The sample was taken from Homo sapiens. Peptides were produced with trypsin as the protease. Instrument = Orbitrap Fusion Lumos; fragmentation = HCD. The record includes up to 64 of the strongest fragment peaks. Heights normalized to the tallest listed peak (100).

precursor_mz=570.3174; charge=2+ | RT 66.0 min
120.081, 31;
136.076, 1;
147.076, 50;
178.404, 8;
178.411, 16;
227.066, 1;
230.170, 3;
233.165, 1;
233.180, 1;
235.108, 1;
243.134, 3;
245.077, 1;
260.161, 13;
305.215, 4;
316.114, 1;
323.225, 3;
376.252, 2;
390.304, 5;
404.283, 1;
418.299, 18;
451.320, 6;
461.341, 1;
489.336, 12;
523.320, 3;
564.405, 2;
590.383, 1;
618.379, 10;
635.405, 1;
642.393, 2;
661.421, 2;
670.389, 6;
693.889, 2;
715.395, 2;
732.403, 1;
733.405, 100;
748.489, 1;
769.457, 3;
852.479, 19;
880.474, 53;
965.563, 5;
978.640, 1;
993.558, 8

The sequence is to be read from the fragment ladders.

Precursor m/z 570.3174 at 2+ works out to 1138.620 Da neutral mass.

The b ladder begins at 1.007 (a proton) and is read from the N-terminus:
b1 418.299: +417.292 = L/I with the terminal +304.21
b2 489.336: +71.037 = A
b3 618.379: +129.043 = E
b4 733.405: +115.026 = D
b5 880.474: +147.069 = F
b6 993.558: +113.084 = L/I
Mass difference, last b ion to MH+ minus H2O: 128.06 = Q

We match the spectrum to [+304.2071]-LAEDFLQ, calculated mass 1138.619 Da. The steps do not tell L from I, so the letters chosen there are not shown by the ladders.

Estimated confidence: fairly confident, 95%
Explained peaks: 733.405: b4, 880.474: b5, 147.076: y1, 120.081: immonium F, 852.479: a5, 418.299: b1, 260.161: y2, 489.336: b2, 618.379: b3, 993.558: b6, 390.304: a1, 965.563: a6, 305.215: intact tag, 243.134: y2-17, 715.395: b4-18, 227.066: ED-18 internal, 590.383: a3, 316.114: AED internal, 461.341: a2, 245.077: ED internal